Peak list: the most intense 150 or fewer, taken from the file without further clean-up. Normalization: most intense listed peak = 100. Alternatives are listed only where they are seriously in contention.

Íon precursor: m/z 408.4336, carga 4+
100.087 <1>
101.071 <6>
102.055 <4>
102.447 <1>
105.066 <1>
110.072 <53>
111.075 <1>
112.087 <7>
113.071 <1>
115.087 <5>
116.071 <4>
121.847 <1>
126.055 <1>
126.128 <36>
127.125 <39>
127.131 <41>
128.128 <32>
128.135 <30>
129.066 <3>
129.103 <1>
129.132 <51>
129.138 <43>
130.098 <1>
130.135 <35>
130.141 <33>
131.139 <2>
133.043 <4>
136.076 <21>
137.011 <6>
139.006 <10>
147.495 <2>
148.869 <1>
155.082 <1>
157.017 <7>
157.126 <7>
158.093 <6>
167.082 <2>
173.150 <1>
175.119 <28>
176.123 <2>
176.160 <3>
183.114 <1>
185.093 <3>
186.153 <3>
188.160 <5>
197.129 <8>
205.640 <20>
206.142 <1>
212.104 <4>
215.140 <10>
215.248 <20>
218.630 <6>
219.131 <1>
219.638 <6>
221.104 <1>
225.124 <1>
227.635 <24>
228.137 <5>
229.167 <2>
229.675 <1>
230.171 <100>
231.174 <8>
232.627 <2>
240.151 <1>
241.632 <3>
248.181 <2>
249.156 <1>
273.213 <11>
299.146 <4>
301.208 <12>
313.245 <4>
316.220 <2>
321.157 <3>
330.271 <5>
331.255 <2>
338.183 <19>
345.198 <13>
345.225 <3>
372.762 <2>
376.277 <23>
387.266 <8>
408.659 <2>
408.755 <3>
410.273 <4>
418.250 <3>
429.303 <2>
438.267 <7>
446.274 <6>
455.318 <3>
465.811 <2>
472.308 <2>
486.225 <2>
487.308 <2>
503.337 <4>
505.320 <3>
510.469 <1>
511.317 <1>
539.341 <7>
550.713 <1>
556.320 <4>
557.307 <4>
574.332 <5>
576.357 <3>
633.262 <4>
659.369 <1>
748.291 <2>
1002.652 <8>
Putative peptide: [TMT6plex]-DHDYRDM[Oxidation]DYR (prob. 0.98)
Modified residues: a TMT 6/10/11-plex tag on the N-terminus and oxidation on M7
Calculated mass: 1629.7045 Da
Precursor error: +0.5 ppm
Matched intensity: 63%
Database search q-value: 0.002
Taxon: Homo sapiens
Order not shown by the fragments: Y4-D8
Fragment assignments:
y1: 175.119
y2: 338.183
b1: 345.198
b2(2+): 241.632
b3(2+): 299.146
y1-17: 158.093
y2-17: 321.157
b2-18(2+): 232.627
immonium H: 110.072
immonium R-17: 112.087
immonium Y: 136.076
intact tag: 230.171
reporter ion: 126.128
reporter ion: 127.125
reporter ion: 127.131
reporter ion: 128.128
reporter ion: 128.135
reporter ion: 129.132
reporter ion: 129.138
reporter ion: 130.135
reporter ion: 130.141
reporter ion: 131.139
immonium H iso1: 111.075
y1 iso1: 176.123
intact tag iso1: 231.174

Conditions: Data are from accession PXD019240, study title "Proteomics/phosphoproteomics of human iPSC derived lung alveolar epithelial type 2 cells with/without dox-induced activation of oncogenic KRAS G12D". The sample was obtained from Homo sapiens. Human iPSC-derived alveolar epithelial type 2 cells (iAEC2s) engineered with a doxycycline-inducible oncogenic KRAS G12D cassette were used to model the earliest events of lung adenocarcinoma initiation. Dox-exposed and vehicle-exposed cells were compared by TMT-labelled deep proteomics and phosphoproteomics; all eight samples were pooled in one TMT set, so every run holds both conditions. The sample: strain: iPSC line with NKX2-1 GFP and SFTPC tdTomato reporters; material: iPSC-derived alveolar epithelial type 2 cells; genotype: doxycycline-inducible KRAS G12D in AAVS1; extract: whole proteome; tmt mix: doxycycline vs vehicle. Proteolytic enzyme: trypsin. The peptides were measured on Q Exactive HF-X. Peaks come from MaxQuant's processed lists, in which most multiply charged fragments are given as 1+.